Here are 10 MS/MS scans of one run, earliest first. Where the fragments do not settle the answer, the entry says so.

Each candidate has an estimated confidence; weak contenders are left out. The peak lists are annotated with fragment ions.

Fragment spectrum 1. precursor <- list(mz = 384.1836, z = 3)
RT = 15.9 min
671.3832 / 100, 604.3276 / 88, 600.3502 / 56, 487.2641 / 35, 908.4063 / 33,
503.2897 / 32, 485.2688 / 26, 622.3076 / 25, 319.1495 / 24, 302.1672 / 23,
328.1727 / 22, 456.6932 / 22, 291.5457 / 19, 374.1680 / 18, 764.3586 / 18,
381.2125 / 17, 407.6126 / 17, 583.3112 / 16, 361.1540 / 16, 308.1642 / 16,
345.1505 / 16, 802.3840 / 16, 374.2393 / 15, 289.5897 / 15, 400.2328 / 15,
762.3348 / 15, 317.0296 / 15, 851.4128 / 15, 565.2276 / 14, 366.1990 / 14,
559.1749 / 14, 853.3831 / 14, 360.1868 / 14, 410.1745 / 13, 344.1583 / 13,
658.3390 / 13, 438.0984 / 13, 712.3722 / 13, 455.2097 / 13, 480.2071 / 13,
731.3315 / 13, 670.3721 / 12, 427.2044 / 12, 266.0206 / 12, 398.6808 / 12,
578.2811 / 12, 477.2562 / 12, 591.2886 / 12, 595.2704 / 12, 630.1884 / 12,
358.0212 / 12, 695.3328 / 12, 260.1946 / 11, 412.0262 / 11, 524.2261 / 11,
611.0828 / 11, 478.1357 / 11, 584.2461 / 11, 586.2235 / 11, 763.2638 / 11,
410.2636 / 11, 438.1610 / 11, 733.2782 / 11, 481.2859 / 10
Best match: not identified

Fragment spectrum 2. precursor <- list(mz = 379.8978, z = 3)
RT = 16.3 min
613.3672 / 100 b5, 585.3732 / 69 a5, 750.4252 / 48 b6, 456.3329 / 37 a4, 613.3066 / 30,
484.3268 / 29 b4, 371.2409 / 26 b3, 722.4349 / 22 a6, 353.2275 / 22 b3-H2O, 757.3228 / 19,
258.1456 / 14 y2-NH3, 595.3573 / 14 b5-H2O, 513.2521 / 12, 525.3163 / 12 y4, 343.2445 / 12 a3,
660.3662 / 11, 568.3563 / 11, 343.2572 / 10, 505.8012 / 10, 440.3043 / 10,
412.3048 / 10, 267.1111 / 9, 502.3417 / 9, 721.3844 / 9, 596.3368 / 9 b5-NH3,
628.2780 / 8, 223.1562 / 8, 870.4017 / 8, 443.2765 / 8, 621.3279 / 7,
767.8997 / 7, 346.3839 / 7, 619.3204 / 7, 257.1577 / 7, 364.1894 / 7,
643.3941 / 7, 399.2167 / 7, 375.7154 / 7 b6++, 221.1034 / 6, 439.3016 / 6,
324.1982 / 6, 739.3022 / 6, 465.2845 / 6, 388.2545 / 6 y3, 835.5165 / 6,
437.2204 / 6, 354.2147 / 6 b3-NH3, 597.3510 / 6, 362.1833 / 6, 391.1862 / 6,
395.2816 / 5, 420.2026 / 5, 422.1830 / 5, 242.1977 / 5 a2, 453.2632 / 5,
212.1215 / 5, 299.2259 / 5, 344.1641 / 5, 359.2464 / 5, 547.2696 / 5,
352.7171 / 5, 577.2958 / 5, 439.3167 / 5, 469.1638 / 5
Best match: RLTLEHIQK
How sure: 75%
Not ruled out: another sequence or form (confidence 25%)

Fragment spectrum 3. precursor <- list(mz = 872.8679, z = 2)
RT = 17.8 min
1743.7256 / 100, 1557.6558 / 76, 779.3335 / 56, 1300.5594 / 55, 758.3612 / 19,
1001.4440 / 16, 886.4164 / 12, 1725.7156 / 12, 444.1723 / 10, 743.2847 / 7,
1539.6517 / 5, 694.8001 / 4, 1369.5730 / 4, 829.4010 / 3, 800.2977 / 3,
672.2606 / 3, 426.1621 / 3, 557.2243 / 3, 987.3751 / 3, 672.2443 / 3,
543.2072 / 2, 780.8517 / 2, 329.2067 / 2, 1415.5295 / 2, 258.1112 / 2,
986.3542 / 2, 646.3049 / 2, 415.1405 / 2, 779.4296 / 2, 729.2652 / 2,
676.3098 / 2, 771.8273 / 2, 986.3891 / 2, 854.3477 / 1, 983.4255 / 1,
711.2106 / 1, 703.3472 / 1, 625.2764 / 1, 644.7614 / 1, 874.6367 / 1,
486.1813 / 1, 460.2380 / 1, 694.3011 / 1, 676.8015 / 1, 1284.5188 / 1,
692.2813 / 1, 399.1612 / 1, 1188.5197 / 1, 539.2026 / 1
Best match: no reliable match

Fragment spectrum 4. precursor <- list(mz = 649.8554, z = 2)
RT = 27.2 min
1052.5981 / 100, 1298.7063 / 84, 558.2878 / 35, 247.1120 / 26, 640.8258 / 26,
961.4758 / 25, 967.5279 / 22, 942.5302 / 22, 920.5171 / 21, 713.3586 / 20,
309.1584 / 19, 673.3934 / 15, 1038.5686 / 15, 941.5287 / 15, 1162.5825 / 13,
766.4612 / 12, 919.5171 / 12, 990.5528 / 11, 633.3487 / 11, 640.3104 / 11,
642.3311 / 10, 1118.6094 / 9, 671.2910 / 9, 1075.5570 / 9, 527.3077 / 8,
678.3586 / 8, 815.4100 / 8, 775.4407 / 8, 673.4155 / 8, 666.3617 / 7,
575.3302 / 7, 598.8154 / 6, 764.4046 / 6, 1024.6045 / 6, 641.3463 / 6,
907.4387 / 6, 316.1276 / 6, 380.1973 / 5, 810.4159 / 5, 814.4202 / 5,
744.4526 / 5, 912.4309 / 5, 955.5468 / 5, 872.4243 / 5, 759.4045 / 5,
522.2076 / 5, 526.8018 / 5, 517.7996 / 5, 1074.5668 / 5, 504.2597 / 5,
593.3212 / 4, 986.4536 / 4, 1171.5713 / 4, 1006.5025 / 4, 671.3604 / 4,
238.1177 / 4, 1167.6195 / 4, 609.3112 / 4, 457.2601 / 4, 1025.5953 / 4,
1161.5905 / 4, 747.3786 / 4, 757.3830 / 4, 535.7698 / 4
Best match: none found

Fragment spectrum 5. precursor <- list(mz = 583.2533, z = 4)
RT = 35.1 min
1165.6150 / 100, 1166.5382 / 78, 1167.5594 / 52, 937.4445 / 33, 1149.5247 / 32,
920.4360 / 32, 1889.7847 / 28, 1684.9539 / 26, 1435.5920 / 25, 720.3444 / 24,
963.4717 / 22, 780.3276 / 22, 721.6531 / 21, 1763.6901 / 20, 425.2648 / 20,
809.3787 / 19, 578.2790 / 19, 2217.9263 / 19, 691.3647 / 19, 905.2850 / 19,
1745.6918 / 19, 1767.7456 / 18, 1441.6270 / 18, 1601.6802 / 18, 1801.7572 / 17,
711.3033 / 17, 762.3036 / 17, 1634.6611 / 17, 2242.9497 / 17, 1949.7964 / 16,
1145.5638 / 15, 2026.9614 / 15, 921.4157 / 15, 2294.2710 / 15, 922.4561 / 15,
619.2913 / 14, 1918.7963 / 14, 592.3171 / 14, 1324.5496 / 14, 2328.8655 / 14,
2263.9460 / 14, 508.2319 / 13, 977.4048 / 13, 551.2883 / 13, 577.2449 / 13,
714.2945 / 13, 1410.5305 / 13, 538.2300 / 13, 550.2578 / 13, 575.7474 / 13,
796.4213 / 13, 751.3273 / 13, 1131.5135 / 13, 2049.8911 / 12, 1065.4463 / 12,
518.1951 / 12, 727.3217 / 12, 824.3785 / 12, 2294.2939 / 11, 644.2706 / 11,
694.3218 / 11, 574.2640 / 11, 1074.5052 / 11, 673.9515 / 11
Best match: no confident match

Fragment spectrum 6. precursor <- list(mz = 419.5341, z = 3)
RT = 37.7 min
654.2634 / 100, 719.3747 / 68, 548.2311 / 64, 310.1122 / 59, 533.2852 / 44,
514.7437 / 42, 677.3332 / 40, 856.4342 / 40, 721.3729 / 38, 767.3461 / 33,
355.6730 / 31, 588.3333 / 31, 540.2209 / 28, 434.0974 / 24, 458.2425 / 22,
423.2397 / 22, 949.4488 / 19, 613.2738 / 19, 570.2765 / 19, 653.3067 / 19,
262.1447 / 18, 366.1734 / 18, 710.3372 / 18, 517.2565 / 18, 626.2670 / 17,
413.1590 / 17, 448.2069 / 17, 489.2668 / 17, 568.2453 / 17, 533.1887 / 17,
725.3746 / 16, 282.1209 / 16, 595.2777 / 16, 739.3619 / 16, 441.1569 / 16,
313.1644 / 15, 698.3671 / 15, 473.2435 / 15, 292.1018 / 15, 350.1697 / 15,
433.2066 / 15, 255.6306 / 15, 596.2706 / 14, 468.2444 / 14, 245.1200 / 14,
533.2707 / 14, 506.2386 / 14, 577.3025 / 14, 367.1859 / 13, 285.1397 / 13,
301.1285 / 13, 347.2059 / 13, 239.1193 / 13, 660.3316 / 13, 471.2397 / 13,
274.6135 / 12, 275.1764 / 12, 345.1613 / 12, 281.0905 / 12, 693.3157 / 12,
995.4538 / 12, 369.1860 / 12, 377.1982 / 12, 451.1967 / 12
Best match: unknown

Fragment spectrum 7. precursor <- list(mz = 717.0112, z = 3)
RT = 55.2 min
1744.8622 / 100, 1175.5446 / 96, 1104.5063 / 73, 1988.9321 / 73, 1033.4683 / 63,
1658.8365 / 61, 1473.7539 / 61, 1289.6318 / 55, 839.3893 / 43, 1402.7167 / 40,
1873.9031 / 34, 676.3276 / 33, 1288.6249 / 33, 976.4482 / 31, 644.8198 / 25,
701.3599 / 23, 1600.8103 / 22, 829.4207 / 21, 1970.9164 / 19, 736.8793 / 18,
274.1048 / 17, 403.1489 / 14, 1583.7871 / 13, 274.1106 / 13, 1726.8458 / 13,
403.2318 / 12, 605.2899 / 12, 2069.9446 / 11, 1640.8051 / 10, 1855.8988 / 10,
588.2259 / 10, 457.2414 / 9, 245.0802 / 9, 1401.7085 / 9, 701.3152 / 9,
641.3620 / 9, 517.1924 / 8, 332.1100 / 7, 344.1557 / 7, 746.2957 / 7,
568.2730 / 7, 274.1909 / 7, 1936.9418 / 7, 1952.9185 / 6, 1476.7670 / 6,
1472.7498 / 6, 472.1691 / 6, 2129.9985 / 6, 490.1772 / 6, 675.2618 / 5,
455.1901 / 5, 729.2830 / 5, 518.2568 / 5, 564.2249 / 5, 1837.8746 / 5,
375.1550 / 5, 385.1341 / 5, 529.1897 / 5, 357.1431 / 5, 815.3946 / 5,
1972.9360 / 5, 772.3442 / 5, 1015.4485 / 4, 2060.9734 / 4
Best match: unknown

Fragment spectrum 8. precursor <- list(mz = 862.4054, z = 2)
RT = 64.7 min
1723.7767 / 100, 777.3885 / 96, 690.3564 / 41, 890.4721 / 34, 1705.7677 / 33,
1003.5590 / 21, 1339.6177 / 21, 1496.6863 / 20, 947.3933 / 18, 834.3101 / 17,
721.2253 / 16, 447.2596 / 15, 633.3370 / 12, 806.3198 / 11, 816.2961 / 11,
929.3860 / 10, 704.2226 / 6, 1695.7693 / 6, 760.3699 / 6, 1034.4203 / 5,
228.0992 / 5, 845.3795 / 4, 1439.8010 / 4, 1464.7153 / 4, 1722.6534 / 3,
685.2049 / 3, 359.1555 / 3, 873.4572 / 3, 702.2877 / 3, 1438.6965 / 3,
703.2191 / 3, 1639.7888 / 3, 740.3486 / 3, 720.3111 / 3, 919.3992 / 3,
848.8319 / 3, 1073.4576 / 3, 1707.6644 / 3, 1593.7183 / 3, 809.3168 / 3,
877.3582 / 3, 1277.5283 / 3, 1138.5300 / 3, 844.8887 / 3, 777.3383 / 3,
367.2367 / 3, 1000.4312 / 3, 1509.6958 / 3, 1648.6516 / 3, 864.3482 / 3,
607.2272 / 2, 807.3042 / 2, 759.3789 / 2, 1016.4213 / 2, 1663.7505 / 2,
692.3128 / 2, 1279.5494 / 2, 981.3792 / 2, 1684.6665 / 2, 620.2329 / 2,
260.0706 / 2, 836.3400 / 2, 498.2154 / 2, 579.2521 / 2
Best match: not identified

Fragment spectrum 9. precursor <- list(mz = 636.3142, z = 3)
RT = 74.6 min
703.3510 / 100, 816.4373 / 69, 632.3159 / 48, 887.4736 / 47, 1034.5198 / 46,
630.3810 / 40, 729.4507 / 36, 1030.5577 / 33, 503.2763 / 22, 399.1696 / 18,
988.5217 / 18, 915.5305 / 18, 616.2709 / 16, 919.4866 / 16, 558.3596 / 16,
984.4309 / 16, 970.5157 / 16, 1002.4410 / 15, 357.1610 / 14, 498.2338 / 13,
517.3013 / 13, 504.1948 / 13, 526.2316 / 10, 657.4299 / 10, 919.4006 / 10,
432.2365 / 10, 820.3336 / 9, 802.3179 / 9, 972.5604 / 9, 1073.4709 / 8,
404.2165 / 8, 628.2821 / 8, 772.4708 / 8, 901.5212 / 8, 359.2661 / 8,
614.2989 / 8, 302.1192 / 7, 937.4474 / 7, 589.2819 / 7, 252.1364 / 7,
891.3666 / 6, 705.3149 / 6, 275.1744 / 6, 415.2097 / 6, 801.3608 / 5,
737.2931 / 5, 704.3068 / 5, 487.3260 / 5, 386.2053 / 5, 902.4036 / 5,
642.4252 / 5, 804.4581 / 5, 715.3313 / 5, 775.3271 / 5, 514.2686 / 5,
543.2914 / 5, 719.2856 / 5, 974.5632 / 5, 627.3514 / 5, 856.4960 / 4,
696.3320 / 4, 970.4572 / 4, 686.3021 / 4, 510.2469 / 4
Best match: no confident match

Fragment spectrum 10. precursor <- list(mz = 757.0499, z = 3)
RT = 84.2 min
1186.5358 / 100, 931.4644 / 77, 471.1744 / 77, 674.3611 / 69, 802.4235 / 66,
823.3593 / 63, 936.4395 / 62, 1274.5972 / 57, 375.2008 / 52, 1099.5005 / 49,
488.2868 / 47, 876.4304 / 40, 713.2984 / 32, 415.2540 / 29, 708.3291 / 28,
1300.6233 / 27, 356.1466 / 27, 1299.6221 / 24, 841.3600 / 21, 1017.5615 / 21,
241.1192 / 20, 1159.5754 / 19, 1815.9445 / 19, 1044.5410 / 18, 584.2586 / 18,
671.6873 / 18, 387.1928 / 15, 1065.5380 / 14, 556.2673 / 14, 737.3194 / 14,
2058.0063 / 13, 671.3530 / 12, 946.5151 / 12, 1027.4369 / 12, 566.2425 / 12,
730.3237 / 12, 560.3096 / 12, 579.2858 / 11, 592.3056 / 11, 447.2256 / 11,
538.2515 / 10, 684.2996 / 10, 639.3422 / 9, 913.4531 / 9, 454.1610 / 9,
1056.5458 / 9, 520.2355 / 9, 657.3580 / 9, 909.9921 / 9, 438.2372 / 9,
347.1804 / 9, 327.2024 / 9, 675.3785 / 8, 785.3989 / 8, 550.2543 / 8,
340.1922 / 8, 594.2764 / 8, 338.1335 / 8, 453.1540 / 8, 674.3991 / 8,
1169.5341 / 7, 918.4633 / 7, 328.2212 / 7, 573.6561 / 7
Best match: no reliable match

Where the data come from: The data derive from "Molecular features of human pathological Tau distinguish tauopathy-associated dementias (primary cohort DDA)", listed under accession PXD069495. Sample from Homo sapiens. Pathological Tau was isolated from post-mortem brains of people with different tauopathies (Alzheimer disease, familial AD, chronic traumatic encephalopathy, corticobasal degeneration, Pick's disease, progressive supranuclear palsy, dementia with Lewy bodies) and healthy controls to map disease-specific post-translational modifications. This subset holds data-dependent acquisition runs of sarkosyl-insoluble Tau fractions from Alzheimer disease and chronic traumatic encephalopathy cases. Proteolysis was carried out with trypsin. The peptides were measured on timsTOF Pro.